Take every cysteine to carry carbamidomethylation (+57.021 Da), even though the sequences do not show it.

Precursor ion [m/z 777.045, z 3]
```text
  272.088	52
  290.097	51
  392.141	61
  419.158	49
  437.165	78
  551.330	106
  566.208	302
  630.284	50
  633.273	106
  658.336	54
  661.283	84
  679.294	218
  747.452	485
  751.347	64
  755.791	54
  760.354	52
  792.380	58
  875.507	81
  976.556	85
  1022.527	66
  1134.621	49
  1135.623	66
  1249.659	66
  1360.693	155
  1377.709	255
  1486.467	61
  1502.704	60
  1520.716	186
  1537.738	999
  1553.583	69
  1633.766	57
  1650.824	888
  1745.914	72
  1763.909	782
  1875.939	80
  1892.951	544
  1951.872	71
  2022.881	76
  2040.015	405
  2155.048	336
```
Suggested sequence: SSDFELLCQDGTTQPVTKFR (confidence 0.99)
Chemical formula: C100H157N27O35S
Matched intensity: 89%
Bonds covered: 13 of 19
Stretches of unproven order: G11-T12, P15-V16, T17-R20
Peak annotations: y4 (551.33), y6 (747.45), y7 (875.51), y8 (976.56), y10 (1134.62), y11 (1249.66), y12 (1377.71), y13 (1537.74), y14 (1650.82), y15 (1763.91), y16 (1892.95), y17 (2040.02), y18 (2155.05), b3 (290.10), b4 (437.17), b5 (566.21), b6 (679.29), b7 (792.38), y12-NH3 (1360.69), y13-NH3 (1520.72), y15-H2O (1745.91), y16-NH3 (1875.94), b3-H2O (272.09), b4-H2O (419.16), b6-H2O (661.28), int. DFE (392.14), y10 13C (1135.62)

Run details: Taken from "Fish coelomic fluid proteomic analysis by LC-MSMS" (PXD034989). Proteolytic enzyme: trypsin. Recorded on timsTOF Pro.